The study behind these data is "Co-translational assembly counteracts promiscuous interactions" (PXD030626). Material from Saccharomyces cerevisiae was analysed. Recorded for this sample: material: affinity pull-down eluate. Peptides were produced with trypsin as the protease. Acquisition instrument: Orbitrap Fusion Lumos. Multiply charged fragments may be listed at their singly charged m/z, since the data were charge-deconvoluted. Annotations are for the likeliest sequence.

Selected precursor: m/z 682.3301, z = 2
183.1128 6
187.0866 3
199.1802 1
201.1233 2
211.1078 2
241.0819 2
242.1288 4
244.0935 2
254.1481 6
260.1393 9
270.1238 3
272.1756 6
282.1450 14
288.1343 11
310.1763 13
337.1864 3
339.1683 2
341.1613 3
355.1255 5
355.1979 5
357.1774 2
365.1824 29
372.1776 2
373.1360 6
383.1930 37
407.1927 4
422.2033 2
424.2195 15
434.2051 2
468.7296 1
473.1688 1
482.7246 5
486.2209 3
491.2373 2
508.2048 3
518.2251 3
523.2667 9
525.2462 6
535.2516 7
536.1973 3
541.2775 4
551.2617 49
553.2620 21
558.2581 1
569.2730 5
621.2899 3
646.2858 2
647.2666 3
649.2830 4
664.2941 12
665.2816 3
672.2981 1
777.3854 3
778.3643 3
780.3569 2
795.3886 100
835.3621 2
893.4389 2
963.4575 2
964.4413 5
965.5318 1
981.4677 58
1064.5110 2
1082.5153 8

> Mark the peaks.
310.1763,y2 +YK
424.2195,y3 +N
553.2620,y4 +E
795.3886,y6 +IE
981.4677,y7 +W
491.2373,y7^2+
1082.5153,y8 +T
211.1078,b2 +(pyro)-QV
282.1450,b3 +A
383.1930,b4 +T
569.2730,b5 +W
407.1927,y3-NH3
535.2516,y4-H2O
664.2941,y5-H2O
665.2816,y5-NH3
777.3854,y6-H2O
778.3643,y6-NH3
963.4575,y7-H2O
964.4413,y7-NH3
482.7246,y7-NH3^2+
1064.5110,y8-H2O
365.1824,b4-H2O
551.2617,b5-H2O
183.1128,a2
254.1481,a3
355.1979,a4
541.2775,a5
244.0935,int EN
260.1393,int TW-CO
270.1238,int TW-H2O
288.1343,int TW
355.1255,int EEN-H2O
372.1776,int IEE
373.1360,int EEN
486.2209,int IEEN
536.1973,int EENY
558.2581,int WIEE

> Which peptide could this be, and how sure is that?
- (pyro)-QVATWIEENYK (confidence 0.99)

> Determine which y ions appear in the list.
y2, y3, y4, y6, y7 and y8.

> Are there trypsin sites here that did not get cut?
Zero.